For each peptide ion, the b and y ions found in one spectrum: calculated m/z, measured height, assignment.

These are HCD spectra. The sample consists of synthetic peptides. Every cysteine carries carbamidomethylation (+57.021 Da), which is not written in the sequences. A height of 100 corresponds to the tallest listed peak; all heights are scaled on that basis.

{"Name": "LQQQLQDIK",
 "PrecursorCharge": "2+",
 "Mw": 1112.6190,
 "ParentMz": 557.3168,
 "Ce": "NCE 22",
 "mz_array": [147.113, 242.150, 260.197, 370.208, 375.224, 436.745, 498.267, 500.775, 503.282, 611.351, 616.366, 739.410, 744.425, 854.437, 872.484, 967.521, 1000.542],
 "intensity_array": [16, 92, 24, 14, 16, 13, 9, 29, 17, 10, 17, 5, 22, 16, 100, 7, 2],
 "assignment": ["y1", "b2", "y2", "b3", "y3", "y7^2", "b4", "y8^2", "y4", "b5", "y5", "b6", "y6", "b7", "y7", "b8", "y8"]}

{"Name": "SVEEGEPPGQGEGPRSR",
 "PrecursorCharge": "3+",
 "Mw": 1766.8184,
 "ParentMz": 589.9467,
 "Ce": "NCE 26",
 "mz_array": [187.108, 316.150, 445.193, 472.239, 502.214, 520.765, 569.292, 572.326, 631.257, 633.813, 662.324, 726.845, 791.366],
 "intensity_array": [16, 6, 3, 2, 1, 7, 100, 1, 3, 6, 38, 27, 48],
 "assignment": ["b2", "b3", "b4", "y9^2", "b5", "y10^2", "y11^2", "y5", "b6", "y12^2", "y13^2", "y14^2", "y15^2"]}

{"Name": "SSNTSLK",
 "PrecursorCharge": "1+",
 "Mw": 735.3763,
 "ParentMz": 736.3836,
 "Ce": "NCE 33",
 "mz_array": [147.113, 175.071, 260.197, 289.114, 347.229, 390.162, 448.277, 477.194, 562.320, 590.278, 649.352],
 "intensity_array": [46, 10, 55, 19, 100, 53, 58, 34, 32, 10, 14],
 "assignment": ["y1", "b2", "y2", "b3", "y3", "b4", "y4", "b5", "y5", "b6", "y6"]}

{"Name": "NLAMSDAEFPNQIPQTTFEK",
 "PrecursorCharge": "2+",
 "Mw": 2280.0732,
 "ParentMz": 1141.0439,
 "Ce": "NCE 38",
 "mz_array": [147.113, 228.134, 276.155, 299.171, 423.224, 430.212, 524.271, 625.319, 632.271, 703.308, 753.378, 850.430, 963.515, 979.419, 1091.573, 1302.669, 1449.737],
 "intensity_array": [5, 46, 5, 39, 9, 4, 11, 16, 3, 2, 4, 100, 7, 1, 1, 9, 2],
 "assignment": ["y1", "b2", "y2", "b3", "y3", "b4", "y4", "y5", "b6", "b7", "y6", "y7", "y8", "b9", "y9", "y11", "y12"]}

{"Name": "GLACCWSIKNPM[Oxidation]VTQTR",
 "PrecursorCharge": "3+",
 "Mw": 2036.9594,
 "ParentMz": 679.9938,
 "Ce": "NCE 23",
 "mz_array": [171.113, 424.718, 545.787, 645.845, 738.885, 818.900, 848.429, 898.916, 934.434],
 "intensity_array": [25, 100, 25, 50, 50, 50, 25, 50, 50],
 "assignment": ["b2", "y7^2", "y9^2", "y11^2", "y12^2", "y13^2", "y7", "y14^2", "y15^2"]}

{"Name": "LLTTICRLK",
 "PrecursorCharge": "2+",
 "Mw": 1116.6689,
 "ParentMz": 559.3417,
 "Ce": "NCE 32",
 "mz_array": [147.113, 227.175, 260.197, 328.223, 345.210, 395.734, 416.298, 429.271, 446.258, 502.800, 576.329, 689.413, 790.460, 858.487, 891.508, 971.571, 1004.592],
 "intensity_array": [5, 36, 2, 6, 4, 8, 4, 2, 46, 20, 27, 25, 37, 4, 100, 2, 8],
 "assignment": ["y1", "b2", "y2", "b3", "y5^2", "y6^2", "y3", "b4", "y7^2", "y8^2", "y4", "y5", "y6", "b7", "y7", "b8", "y8"]}

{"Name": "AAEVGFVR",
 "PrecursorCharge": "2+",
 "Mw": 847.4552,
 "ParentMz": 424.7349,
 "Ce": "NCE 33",
 "mz_array": [143.081, 175.119, 239.642, 272.124, 274.187, 289.176, 421.256, 478.277, 577.346, 706.388, 777.425],
 "intensity_array": [55, 25, 2, 24, 16, 1, 10, 100, 69, 55, 10],
 "assignment": ["b2", "y1", "y4^2", "b3", "y2", "y5^2", "y3", "y4", "y5", "y6", "y7"]}

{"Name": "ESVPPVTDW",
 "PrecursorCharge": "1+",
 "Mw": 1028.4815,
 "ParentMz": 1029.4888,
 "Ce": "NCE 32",
 "mz_array": [205.097, 217.082, 413.203, 421.172, 510.256, 609.324, 617.293, 714.346],
 "intensity_array": [2, 3, 4, 2, 22, 2, 10, 100],
 "assignment": ["y1", "b2", "b4", "y3", "b5", "b6", "y5", "y6"]}

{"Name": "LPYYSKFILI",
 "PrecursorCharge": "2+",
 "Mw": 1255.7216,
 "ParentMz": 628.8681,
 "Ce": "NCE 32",
 "mz_array": [132.102, 211.144, 245.186, 374.207, 450.237, 506.779, 537.271, 563.321, 572.326, 624.303, 633.433, 720.465, 883.529, 899.466, 1012.550, 1046.592, 1125.634, 1143.645],
 "intensity_array": [37, 72, 92, 17, 39, 34, 15, 5, 63, 7, 13, 30, 53, 100, 87, 40, 11, 10],
 "assignment": ["y1", "b2", "y2", "b3", "b7^2", "b8^2", "b4", "b9^2", "y9^2", "b5", "y5", "y6", "y7", "b7", "b8", "y8", "b9", "y9"]}

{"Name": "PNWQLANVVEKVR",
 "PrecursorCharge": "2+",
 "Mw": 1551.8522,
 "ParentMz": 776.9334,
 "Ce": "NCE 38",
 "mz_array": [175.119, 212.103, 274.187, 398.182, 402.282, 526.241, 531.325, 630.393, 639.325, 729.462, 843.505, 914.542, 1027.626, 1155.684, 1341.764],
 "intensity_array": [36, 100, 9, 36, 18, 15, 10, 21, 3, 16, 41, 79, 81, 44, 25],
 "assignment": ["y1", "b2", "y2", "b3", "y3", "b4", "y4", "y5", "b5", "y6", "y7", "y8", "y9", "y10", "y11"]}

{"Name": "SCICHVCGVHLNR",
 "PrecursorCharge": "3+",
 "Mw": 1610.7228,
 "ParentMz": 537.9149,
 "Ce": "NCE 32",
 "mz_array": [175.119, 248.070, 270.156, 289.162, 348.201, 361.154, 379.160, 402.246, 428.216, 477.751, 521.185, 539.305, 546.280, 605.749, 626.295, 638.373, 658.244, 682.837, 695.395, 757.312, 762.853, 855.425, 954.494, 974.364, 1073.432, 1091.553],
 "intensity_array": [76, 87, 44, 15, 4, 10, 3, 38, 15, 14, 3, 49, 78, 4, 100, 3, 8, 63, 30, 8, 14, 63, 40, 8, 8, 12],
 "assignment": ["y1", "b2", "y4^2", "y2", "y6^2", "b3", "b6^2", "y3", "y7^2", "y8^2", "b4", "y4", "y9^2", "b10^2", "y10^2", "y5", "b5", "y11^2", "y6", "b6", "y12^2", "y7", "y8", "b8", "b9", "y9"]}

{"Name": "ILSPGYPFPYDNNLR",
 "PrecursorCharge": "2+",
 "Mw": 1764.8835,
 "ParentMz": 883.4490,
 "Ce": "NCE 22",
 "mz_array": [227.175, 314.207, 516.289, 568.280, 631.345, 649.812, 726.849, 770.365, 826.907, 875.466, 891.432, 1038.500, 1135.553, 1298.616, 1355.638, 1452.691, 1539.723],
 "intensity_array": [4, 4, 2, 3, 18, 4, 100, 50, 2, 4, 12, 2, 47, 2, 1, 5, 3],
 "assignment": ["b2", "b3", "y4", "y9^2", "b6", "y10^2", "y12^2", "y13^2", "y14^2", "b8", "y7", "y8", "y9", "y10", "y11", "y12", "y13"]}